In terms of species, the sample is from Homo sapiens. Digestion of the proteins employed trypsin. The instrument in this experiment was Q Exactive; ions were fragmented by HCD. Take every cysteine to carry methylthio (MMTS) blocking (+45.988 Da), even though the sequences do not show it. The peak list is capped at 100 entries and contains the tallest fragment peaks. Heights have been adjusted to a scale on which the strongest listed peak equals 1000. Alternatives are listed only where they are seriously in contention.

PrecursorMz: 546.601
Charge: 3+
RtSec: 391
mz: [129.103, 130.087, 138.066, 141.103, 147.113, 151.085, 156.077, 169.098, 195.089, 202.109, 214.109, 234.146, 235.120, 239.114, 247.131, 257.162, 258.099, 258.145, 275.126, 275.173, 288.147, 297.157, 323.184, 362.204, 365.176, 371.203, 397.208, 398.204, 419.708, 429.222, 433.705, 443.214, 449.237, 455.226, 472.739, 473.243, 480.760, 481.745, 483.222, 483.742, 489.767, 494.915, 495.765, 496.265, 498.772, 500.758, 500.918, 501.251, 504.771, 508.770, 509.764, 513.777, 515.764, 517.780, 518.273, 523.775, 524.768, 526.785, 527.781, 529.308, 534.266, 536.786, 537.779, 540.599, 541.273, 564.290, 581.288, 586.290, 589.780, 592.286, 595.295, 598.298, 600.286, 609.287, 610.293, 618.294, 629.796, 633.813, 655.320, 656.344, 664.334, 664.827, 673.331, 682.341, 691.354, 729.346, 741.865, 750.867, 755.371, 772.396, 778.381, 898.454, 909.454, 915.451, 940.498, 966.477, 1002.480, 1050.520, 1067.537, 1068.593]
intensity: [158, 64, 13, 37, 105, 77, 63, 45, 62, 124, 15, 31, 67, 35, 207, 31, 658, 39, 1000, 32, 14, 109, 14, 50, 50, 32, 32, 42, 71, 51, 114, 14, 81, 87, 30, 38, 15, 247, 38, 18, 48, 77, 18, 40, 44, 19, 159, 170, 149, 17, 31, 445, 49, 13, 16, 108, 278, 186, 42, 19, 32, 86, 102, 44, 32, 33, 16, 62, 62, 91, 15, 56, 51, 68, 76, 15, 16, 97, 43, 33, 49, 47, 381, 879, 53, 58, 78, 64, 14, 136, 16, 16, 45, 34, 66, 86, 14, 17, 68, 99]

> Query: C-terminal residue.
Lysine [K].

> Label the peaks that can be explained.
ion	m/z
y(1) +K	147.113
y(2) +Q	275.173
y(3) +S	362.204
y(4) +S	449.237
y(5) +H	586.290
y(6) +S	673.331
y(7) +V	772.396
y(8) +H	909.454
y(8) 2+	455.226
y(9) +G	966.477
y(9) 2+	483.742
y(10) +T	1067.537
y(10) 2+	534.266
y(11) 2+ +Q	598.298
y(12) 2+ +A	633.813
y(13) 2+ +P	682.341
y(14) 2+ +H	750.867
y(14) 3+	500.918
b(2) +HH	275.126
b(2) 2+	138.066
b(4) +PA	443.214
b(7) +QTG	729.346
b(7) 2+	365.176
b(8) 2+ +H	433.705
y(1)-H2O	129.103
y(1)-NH3	130.087
y(2)-H2O	257.162
y(2)-NH3	258.145
y(6)-H2O	655.320
y(7)-NH3	755.371
y(11)-NH3 2+	589.780
y(14)-H2O 2+	741.865
b(12)-H2O 2+	629.796
a(2)	247.131
precursor-H2O 3+	540.599
int(PA-CO)	141.103
int(PA)	169.098
int(GH)	195.089
int(HP)	235.120
int(PAQ)	297.157
int(PAQT)	398.204
int(PAQTGH)	592.286
y(14) 3+ isotope	501.251

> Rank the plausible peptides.
HHPAQTGHVSHSSQK (prob. 99%)